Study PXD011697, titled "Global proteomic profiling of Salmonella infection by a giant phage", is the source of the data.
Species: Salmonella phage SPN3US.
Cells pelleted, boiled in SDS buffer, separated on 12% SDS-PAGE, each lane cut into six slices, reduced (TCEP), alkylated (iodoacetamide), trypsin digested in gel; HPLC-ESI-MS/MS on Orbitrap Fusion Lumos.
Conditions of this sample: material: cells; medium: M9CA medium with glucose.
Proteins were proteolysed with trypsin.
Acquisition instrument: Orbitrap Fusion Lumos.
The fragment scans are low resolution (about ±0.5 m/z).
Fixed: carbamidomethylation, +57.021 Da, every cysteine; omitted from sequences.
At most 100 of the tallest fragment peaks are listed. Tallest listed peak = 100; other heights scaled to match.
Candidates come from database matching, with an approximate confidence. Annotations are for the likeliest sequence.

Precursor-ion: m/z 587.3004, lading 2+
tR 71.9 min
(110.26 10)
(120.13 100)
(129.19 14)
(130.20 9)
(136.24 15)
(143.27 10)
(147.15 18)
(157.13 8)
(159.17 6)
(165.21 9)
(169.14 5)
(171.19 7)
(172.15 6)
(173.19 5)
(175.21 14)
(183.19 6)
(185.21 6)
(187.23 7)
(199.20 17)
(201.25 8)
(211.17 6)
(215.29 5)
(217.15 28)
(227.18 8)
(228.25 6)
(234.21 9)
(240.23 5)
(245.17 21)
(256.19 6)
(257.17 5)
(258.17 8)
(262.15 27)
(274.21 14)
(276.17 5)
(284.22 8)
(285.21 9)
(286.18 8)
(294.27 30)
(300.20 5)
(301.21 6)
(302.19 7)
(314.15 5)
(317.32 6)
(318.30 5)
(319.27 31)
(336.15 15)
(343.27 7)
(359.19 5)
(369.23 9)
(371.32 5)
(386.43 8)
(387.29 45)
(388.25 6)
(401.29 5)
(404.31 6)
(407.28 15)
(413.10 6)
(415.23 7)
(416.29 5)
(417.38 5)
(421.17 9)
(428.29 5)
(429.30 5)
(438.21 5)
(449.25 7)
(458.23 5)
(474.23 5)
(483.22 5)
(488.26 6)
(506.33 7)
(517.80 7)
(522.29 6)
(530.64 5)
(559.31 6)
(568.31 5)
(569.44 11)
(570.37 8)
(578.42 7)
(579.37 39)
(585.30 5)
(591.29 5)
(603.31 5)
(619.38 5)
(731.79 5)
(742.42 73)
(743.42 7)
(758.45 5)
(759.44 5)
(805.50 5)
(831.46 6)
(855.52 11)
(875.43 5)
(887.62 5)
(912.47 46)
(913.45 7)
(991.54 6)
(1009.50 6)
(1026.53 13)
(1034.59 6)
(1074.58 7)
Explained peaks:
- 129.19: y1-H2O
- 136.24: imm(Y)
- 147.15: y1
- 234.21: a2
- 245.17: b2-NH3
- 262.15: b2
- 276.17: y2-H2O
- 294.27: y2
- 301.21: b3-H2O
- 302.19: b3-NH3
- 319.27: b3
- 404.31: a4
- 407.28: y3
- 415.23: b4-NH3
- 522.29: y4
- 579.37: y5
- 742.42: y6
- 743.42: y6 M+1
- 855.52: y7
- 912.47: y8
- 913.45: y8 M+1
- 1026.53: y9
First choice: FNGLYGDIFK [99%]
Modifications: none
Chemical formula: C57H80N12O15
Matched intensity: 38%
Cleavages seen: 9 of 9
Residues whose order the peaks leave open: none